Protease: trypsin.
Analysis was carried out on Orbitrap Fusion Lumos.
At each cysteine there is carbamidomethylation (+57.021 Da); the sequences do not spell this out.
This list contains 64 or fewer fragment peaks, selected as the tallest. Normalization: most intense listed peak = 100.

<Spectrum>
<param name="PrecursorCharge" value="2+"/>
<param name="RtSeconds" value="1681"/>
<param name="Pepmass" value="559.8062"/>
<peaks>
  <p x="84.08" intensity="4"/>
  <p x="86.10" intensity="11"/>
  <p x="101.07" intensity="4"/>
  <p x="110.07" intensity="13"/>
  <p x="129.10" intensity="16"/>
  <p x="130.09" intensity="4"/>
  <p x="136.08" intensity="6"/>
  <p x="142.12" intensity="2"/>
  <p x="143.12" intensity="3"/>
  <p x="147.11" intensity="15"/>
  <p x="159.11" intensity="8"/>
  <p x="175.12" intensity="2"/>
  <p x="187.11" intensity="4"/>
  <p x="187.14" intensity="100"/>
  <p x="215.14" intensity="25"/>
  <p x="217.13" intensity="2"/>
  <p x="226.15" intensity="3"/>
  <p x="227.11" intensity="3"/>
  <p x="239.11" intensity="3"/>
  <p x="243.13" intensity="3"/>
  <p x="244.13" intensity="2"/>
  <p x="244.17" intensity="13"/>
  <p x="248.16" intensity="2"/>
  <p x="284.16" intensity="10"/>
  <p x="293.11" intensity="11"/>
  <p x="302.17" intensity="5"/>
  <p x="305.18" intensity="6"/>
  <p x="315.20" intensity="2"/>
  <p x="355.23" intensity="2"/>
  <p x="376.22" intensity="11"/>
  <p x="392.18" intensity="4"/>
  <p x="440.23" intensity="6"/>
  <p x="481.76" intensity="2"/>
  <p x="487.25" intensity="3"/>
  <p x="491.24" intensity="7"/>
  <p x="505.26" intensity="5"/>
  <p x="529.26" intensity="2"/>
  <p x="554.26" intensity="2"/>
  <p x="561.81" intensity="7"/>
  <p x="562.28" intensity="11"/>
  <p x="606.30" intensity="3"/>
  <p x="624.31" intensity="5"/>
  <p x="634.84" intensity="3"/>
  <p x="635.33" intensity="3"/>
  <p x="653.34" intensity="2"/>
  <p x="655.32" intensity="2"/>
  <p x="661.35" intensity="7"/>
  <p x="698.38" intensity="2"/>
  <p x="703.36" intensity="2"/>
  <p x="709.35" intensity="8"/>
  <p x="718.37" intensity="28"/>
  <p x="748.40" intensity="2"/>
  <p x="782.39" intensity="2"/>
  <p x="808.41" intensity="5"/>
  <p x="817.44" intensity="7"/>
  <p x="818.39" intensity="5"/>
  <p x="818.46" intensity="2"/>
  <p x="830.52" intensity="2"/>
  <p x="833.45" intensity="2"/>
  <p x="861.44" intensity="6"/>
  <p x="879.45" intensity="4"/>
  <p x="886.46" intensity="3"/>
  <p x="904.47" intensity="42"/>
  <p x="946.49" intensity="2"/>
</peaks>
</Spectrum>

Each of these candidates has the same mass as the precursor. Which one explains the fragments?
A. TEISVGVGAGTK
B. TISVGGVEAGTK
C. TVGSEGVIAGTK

The answer is B.

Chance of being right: 99%
Assigned peaks:
84.08	imm. K-NH3
86.10	imm. L/I
129.10	y1-H2O
130.09	y1-NH3
147.11	y1
159.11	internal SV-CO
187.11	internal SV
187.14	a2
215.14	b2
244.13	internal SVG
248.16	y2
284.16	b3-H2O
302.17	b3
305.18	y3
376.22	y4
487.25	y5-H2O
505.26	y5
661.35	y7
718.37	y8
817.44	y9
886.46	y10-H2O
904.47	y10